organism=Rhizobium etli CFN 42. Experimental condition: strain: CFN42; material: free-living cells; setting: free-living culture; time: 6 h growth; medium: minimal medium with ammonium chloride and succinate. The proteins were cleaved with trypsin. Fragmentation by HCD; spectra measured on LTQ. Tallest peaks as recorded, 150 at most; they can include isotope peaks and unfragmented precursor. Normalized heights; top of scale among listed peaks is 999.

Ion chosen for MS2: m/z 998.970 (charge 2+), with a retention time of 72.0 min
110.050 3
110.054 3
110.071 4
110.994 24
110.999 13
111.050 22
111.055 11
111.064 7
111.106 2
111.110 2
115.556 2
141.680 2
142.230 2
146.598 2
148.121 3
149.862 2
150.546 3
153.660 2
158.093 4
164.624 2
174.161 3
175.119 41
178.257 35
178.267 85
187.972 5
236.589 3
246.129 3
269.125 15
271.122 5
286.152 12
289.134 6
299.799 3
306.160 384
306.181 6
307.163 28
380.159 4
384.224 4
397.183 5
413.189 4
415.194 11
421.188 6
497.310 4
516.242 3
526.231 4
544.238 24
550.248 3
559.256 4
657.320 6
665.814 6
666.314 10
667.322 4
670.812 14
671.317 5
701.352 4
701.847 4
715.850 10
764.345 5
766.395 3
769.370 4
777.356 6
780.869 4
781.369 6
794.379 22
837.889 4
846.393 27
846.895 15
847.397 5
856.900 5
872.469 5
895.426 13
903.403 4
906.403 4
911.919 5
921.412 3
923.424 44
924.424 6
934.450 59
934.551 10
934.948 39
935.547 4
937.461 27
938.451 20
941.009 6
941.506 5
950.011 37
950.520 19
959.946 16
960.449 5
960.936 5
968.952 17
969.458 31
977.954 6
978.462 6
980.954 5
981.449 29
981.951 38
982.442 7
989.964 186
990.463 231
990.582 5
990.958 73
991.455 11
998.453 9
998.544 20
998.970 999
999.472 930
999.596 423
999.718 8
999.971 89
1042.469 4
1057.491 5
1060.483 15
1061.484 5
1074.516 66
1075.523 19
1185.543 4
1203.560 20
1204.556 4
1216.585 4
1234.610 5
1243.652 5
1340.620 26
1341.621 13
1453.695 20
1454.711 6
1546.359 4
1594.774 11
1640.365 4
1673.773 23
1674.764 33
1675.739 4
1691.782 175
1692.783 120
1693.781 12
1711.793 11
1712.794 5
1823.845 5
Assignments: 175.119 (y1 +R), 306.160 (y2 +M), 421.188 (y3 +D), 781.369 (y6 +NVF), 937.461 (y8 +GV), 1074.516 (y9 +H), 1203.560 (y10 +E), 1340.620 (y11 +H), 670.812 (y11²⁺), 1453.695 (y12 +I), 1711.793 (y14 +EE), 934.450 (y15²⁺ +R), 286.152 (b2 +ER), 415.194 (b3 +E), 544.238 (b4 +E), 657.320 (b5 +I), 794.379 (b6 +H), 923.424 (b7 +E), 1060.483 (b8 +H), 559.256 (b9²⁺ +G), 1216.585 (b10 +V), 665.814 (b11²⁺ +N), 1691.782 (b14 +VFD), 846.393 (b14²⁺), 911.919 (b15²⁺ +M), 158.093 (y1-NH3), 289.134 (y2-NH3), 550.248 (y4-H2O), 764.345 (y6-NH3), 1057.491 (y9-NH3), 1185.543 (y10-H2O), 269.125 (b2-NH3), 397.183 (b3-H2O), 526.231 (b4-H2O), 777.356 (b6-NH3), 906.403 (b7-NH3), 1042.469 (b8-H2O), 1673.773 (b14-H2O), 1674.764 (b14-NH3), 837.889 (b14-NH3²⁺), 903.403 (b15-NH3²⁺), 516.242 (a4), 895.426 (a7), 989.964 (prec-H2O²⁺), 998.970 (prec²⁺), 110.071 (immonium H), 307.163 (y2 M+1), 671.317 (y11²⁺ M+1), 846.895 (b14²⁺ M+1), 847.397 (b14²⁺ M+2), 924.424 (b7 M+1), 934.948 (y15²⁺ M+1), 990.463 (prec-H2O²⁺ M+1), 990.958 (prec-H2O²⁺ M+2), 991.455 (prec-H2O²⁺ M+3), 999.472 (prec²⁺ M+1), 999.971 (prec²⁺ M+2), 1061.484 (b8 M+1), 1075.523 (y9 M+1), 1204.556 (y10 M+1), 1341.621 (y11 M+1), 1692.783 (b14 M+1), 1693.781 (b14 M+2), 1712.794 (y14 M+1)
Peptide matches: {"EREEIHEHGVNVFDMR": "99%"}
Modifications: none; Intensity explained: 78%; Bond coverage: 14 of 15; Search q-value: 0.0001; Species: Rhizobium etli